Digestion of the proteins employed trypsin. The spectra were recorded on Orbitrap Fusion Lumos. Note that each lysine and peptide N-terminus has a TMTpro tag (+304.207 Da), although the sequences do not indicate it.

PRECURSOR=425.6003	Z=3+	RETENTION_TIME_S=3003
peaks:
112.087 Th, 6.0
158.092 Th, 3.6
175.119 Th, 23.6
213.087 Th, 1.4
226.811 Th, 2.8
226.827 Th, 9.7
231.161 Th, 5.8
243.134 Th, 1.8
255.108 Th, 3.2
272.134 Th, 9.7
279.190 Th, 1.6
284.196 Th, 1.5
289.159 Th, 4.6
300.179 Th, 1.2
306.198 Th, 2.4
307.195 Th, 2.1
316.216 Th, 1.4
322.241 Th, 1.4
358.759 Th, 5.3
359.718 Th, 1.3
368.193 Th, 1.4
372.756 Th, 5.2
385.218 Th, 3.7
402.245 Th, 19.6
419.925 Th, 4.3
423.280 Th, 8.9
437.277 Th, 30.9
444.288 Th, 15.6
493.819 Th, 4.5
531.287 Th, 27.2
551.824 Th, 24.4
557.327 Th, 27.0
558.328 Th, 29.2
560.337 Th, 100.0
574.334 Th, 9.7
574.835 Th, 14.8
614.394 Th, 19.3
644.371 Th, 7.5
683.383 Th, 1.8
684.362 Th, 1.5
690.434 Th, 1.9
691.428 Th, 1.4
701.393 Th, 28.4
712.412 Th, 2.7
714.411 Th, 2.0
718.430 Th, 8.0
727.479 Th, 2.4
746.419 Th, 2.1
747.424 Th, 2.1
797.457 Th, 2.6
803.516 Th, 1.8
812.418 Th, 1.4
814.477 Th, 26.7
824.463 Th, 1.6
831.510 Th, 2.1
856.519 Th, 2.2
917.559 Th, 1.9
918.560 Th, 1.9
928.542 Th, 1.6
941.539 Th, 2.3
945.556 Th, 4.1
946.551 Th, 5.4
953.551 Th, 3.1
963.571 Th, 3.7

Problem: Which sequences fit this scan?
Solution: RLGIEINR (confident)

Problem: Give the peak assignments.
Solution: 112.09 = immonium R-NH3, 158.09 = y1-NH3, 175.12 = y1, 231.16 = b1 2+, 243.13 = IE internal, 272.13 = y2-NH3, 279.19 = b2-NH3 2+, 284.20 = LGI internal, 289.16 = y2, 316.22 = b3 2+, 372.76 = b4 2+, 385.22 = y3-NH3, 402.25 = y3, 419.93 = parent-NH3 3+, 437.28 = b5 2+, 493.82 = b6 2+, 531.29 = y4, 614.39 = b3-NH3, 644.37 = y5, 683.38 = y6-H2O, 684.36 = y6-NH3, 701.39 = y6, 727.48 = b4-NH3, 797.46 = y7-NH3, 814.48 = y7, 856.52 = b5-NH3

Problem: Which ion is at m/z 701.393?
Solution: The peak at m/z 701.393 belongs to y6, i.e. the last 6 residues (GIEINR), charge 1+.